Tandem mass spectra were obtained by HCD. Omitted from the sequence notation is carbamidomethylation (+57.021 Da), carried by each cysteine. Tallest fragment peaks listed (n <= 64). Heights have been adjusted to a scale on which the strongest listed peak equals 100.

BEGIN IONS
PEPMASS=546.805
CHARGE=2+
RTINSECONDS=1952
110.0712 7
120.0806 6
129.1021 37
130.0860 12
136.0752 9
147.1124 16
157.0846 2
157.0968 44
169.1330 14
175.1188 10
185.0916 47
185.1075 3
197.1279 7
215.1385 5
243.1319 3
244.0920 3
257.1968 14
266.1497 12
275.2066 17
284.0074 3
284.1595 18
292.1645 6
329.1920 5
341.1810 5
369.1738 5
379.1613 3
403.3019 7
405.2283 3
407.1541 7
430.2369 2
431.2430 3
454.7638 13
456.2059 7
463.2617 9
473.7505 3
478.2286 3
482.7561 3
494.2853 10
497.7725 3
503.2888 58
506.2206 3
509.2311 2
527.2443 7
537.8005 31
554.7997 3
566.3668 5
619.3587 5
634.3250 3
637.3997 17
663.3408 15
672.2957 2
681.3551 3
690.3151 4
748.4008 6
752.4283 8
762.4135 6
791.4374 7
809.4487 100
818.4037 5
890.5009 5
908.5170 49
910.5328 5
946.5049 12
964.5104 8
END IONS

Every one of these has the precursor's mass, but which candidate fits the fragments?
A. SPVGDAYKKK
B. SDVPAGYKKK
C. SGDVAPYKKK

Candidate A, SPVGDAYKKK.

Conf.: almost certain, 99%
Fragment matches:
- 129.1021: y1-H2O
- 130.0860: y1-NH3
- 136.0752: immonium Y
- 147.1124: y1
- 157.0968: a2
- 169.1330: internal-PV-CO
- 185.0916: b2
- 197.1279: internal-PV
- 244.0920: internal-GDA
- 257.1968: y2-H2O
- 266.1497: b3-H2O
- 275.2066: y2
- 284.1595: b3
- 292.1645: internal-YK
- 341.1810: b4
- 369.1738: internal-PVGD
- 403.3019: y3
- 405.2283: y7^2
- 407.1541: internal-GDAY
- 454.7638: y8^2
- 456.2059: b5
- 473.7505: b9^2
- 478.2286: internal-DAYK
- 494.2853: y9-H2O^2
- 503.2888: y9^2
- 509.2311: b6-H2O
- 527.2443: b6
- 537.8005: precursor-H2O^2
- 566.3668: y4
- 637.3997: y5
- 672.2957: b7-H2O
- 752.4283: y6
- 791.4374: y7-H2O
- 809.4487: y7
- 818.4037: b8
- 890.5009: y8-H2O
- 908.5170: y8
- 946.5049: b9